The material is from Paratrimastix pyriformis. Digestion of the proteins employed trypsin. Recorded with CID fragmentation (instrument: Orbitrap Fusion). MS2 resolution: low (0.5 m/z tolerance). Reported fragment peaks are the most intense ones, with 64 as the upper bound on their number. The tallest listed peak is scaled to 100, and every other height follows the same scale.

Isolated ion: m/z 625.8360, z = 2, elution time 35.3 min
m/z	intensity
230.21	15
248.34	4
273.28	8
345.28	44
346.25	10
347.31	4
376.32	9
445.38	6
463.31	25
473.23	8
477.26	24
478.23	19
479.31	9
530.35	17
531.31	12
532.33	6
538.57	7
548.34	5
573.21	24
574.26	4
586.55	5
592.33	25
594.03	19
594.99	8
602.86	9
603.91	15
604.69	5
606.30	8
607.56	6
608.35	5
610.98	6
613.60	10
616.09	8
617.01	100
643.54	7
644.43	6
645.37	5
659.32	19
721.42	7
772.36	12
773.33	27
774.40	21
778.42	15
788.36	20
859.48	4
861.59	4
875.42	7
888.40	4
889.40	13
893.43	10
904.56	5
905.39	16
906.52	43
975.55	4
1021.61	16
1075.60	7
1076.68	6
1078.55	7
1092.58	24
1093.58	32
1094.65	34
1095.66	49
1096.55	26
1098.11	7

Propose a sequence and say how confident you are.
1. (tmt)-DQGEESK(tmt), very high

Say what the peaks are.
617.01  p-18(2+)
345.28  b1
906.52  y6
463.31  y2
592.33  y3
788.36  b5
659.32  b4
530.35  b3
778.42  y5
889.40  y6-17
376.32  y1
473.23  b2
721.42  y4
875.42  b6
888.40  y6-18

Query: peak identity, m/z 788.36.
The peak at m/z 788.36 is the ion b5, which here means the first 5 residues (DQGEE), charge 1+.

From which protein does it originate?
pyruvate dehydrogenase (NADP(+)) (B0F472), residues 925 to 931; number of other genes with the same peptide: 1.